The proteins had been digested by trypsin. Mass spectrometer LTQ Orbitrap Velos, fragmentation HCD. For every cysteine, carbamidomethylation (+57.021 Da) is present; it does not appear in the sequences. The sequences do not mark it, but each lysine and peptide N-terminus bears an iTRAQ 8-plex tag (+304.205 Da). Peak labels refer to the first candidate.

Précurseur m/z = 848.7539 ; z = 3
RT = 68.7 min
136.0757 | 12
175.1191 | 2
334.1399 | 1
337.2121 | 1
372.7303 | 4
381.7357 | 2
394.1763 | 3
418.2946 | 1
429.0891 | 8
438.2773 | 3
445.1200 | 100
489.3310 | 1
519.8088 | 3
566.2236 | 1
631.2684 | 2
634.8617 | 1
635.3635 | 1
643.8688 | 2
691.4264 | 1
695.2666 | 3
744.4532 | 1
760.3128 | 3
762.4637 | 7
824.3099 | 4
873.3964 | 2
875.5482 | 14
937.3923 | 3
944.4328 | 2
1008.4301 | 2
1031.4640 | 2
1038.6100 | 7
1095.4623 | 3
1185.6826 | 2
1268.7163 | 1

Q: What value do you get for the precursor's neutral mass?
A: Result 2543.240 Da; calc: (m/z − 1.00728) × 3.

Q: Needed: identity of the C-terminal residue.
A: Arginine (R)

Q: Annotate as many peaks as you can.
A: y(1) +R at 175.1191 | y(4) +EM(+15.99)D at 566.2236 | y(5) +E at 695.2666 | y(6) +E at 824.3099 | y(7) +L at 937.3923 | y(8) +A at 1008.4301 | y(9) +S at 1095.4623 | b(1) +L at 418.2946 | b(2) +A at 489.3310 | b(4) +TT at 691.4264 | b(5) +A at 762.4637 | b(6) +L at 875.5482 | b(7) +Y at 1038.6100 | b(8) +F at 1185.6826 | y(5)-64 at 631.2684 | y(6)-64 at 760.3128 | y(7)-64 at 873.3964 | y(8)-64 at 944.4328 | y(9)-64 at 1031.4640 | b(5)-18 at 744.4532 | b(9)-18 at 1268.7163 | immonium Y at 136.0757

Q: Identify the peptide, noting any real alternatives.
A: LATTALYFTYSALEEEM(+15.99)DR, 99%

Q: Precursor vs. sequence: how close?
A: The theoretical value, m/z 848.7542, yields a relative error of -0.4 ppm.

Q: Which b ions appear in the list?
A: b1, b2, b4, b5, b6, b7 and b8.

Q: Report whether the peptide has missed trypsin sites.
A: No, none.